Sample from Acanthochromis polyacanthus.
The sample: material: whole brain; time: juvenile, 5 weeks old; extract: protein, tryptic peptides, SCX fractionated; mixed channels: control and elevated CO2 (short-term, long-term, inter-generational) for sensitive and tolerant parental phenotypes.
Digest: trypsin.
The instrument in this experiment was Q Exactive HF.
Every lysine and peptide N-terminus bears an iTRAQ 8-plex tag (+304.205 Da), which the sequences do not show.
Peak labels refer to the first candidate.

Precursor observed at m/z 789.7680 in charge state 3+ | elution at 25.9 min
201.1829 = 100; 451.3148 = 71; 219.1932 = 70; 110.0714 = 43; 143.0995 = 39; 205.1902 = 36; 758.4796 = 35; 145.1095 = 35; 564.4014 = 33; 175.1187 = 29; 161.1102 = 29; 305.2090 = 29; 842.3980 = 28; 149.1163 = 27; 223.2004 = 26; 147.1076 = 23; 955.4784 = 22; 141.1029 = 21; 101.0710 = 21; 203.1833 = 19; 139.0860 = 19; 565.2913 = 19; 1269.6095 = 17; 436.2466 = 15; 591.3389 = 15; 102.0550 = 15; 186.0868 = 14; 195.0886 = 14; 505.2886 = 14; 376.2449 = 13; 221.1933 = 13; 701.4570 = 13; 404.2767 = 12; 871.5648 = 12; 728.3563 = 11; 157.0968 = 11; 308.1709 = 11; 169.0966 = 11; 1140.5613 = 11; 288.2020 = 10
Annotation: [(451.3148, "y1 +K"), (564.4014, "y2 +I"), (701.4570, "y3 +H"), (758.4796, "y4 +G"), (871.5648, "y5 +I"), (436.2466, "b1 +M"), (565.2913, "b2 +E"), (728.3563, "b3 +Y"), (842.3980, "b5 +GG"), (955.4784, "b6 +L"), (1140.5613, "b8 +GQ"), (1269.6095, "b9 +E"), (308.1709, "internal IGH"), (101.0710, "immonium Q"), (102.0550, "immonium E"), (110.0714, "immonium H"), (305.2090, "intact tag")]
Possible peptides:
#1 MEYGGLGQEVQIGHIK, secure, 99%
Precursor error: -2.4 ppm
Matched intensity: 40%
Bonds covered: 12 of 15
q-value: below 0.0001
Protein: Carboxymethylenebutenolidase homolog (A0A3Q1GLR8)
Position in protein: 16-31
Neutral mass: 2366.282 Da